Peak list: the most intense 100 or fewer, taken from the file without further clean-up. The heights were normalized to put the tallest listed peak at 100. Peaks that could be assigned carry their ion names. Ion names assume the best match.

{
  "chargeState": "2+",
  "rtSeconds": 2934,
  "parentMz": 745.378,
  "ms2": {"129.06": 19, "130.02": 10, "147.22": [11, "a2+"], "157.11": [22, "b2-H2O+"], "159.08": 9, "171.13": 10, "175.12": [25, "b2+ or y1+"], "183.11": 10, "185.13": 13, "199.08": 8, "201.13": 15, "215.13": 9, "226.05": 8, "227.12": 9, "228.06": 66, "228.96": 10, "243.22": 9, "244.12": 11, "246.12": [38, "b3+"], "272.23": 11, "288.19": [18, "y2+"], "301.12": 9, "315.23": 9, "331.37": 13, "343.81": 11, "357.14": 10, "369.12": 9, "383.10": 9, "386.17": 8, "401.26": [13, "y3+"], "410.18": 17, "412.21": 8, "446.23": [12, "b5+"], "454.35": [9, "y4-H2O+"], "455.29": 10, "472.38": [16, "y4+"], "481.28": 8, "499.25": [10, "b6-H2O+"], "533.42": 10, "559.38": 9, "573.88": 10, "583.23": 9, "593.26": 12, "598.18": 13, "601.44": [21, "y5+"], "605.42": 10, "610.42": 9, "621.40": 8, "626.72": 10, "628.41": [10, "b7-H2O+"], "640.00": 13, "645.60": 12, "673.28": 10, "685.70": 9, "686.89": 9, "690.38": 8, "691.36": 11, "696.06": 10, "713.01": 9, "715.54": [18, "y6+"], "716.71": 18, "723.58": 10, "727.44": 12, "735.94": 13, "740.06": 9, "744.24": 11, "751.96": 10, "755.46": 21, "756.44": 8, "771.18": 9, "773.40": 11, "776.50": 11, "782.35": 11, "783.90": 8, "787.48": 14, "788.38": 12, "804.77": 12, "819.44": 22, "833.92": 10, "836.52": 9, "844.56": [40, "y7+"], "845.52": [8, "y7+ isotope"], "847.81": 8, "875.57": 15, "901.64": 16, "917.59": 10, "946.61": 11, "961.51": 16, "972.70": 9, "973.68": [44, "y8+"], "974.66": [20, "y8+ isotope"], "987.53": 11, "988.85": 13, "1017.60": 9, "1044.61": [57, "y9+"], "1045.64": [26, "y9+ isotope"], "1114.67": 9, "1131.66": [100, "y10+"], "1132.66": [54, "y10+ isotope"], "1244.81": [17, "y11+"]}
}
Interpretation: SSALSAEENEALIR (near certain)
Elemental formula: C61H104N18O25 | Calculated monoisotopic mass: 1488.7420 Da | Bonds covered: 10 of 13 | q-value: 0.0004 | Taxon: Toxoplasma gondii | Precursor neutral mass: 1488.741 Da

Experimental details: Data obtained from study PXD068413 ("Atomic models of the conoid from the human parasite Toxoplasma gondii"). Taxon: Toxoplasma gondii. Peptides were produced with trypsin as the protease. Spectra from Orbitrap Eclipse. MS2 resolution: low (0.5 m/z tolerance).